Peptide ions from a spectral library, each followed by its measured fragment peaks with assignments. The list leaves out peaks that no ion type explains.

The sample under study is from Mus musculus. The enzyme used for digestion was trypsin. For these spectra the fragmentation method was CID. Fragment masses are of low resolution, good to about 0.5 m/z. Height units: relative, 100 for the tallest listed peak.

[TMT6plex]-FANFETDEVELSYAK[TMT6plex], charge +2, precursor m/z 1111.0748
376.2 / 15 y1, 447.2 / 17 y2,
562.1 / 17 b3, 563.0 / 8 b3+i,
610.1 / 25 y3, 681.2 / 7 a4,
697.2 / 43 y4, 709.2 / 14 b4,
810.4 / 50 y5, 838.2 / 48 b5,
839.0 / 7 b5+i, 939.4 / 62 y6 or b6,
1038.3 / 26 y7, 1054.4 / 100 b7,
1101.7 / 43 parent-H2O(2+), 1149.5 / 11 y8-H2O,
1167.5 / 66 y8, 1168.5 / 15 y8+i,
1183.4 / 40 b8, 1282.4 / 53 y9,
1283.4 / 8 y9+i, 1383.4 / 38 y10,
1384.2 / 12 y10+i, 1411.4 / 49 b10,
1412.5 / 16 b10+i, 1512.6 / 26 y11,
1513.5 / 7 y11+i, 1524.5 / 31 b11,
1525.6 / 9 b11+i, 1593.5 / 6 b12-H2O,
1611.5 / 20 b12, 1659.6 / 24 y12,
1756.6 / 26 b13-H2O or y13-NH3, 1773.6 / 20 y13,
1774.5 / 13 y13+i, 1844.5 / 24 y14,
1845.5 / 32 b14, 1846.5 / 6 b14+i
Conf.: 0.99

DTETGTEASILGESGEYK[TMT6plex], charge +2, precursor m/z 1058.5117
376.3 / 13 y1, 539.2 / 13 y2,
716.2 / 9 b7-H2O, 725.2 / 16 y4,
747.3 / 59 y12-H2O(2+), 812.4 / 42 y5,
874.2 / 13 b9-H2O, 886.1 / 11 y15(2+),
987.4 / 37 b10-H2O, 998.4 / 100 y7,
1005.3 / 16 b10, 1049.5 / 76 parent-H2O(2+),
1100.4 / 28 b11-H2O, 1111.5 / 74 y8,
1118.5 / 32 b11, 1224.6 / 16 y9,
1286.4 / 12 b13-H2O, 1304.5 / 14 b13,
1311.6 / 27 y10, 1382.6 / 13 y11,
1577.6 / 13 b16, 1740.5 / 26 b17
Conf.: 0.99

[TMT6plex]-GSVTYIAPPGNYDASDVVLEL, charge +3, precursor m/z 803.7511
261.1 / 5 y2, 374.1 / 10 y3 or b2,
425.9 / 22 b6(2+), 461.4 / 59 b7(2+),
556.2 / 3 b4-H2O, 558.3 / 14 b9(2+),
574.1 / 4 b4, 725.6 / 11 b12(2+),
850.3 / 16 b6, 851.3 / 5 b6+i,
921.3 / 100 b7, 922.4 / 48 b7+i,
969.2 / 25 b17(2+), 1018.8 / 59 b18(2+),
1075.1 / 22 b19(2+), 1115.3 / 13 b9,
1116.4 / 11 b9+i, 1471.5 / 3 y14-NH3,
1488.5 / 7 y14, 1489.5 / 7 y14+i
Conf.: 0.98

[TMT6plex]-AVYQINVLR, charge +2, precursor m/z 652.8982
273.2 / 21 a1, 301.2 / 51 b1,
372.2 / 14 a2, 400.2 / 53 b2,
484.1 / 13 y4-NH3, 501.2 / 13 y4,
563.2 / 38 b3, 614.3 / 19 y5,
644.0 / 100 parent-H2O(2+), 691.2 / 69 b4,
742.2 / 38 y6, 804.2 / 42 b5,
905.4 / 97 y7, 918.4 / 41 b6,
1004.4 / 86 y8, 1017.4 / 57 b7,
1130.5 / 70 b8
Conf.: 0.99

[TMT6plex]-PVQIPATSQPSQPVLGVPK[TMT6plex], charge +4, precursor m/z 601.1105
237.2 / 10 y2(2+), 376.3 / 4 y1,
468.6 / 11 b7(2+), 473.2 / 100 y2,
474.1 / 16 y2+i, 512.2 / 4 b8(2+),
567.1 / 13 b9-H2O(2+), 576.4 / 29 b9(2+),
625.8 / 43 y10(2+), 629.3 / 9 y4,
667.2 / 16 b4, 668.2 / 2 b4+i,
887.1 / 4 b15(2+), 915.6 / 20 b16(2+) or y16-H2O(2+)
Conf.: 0.99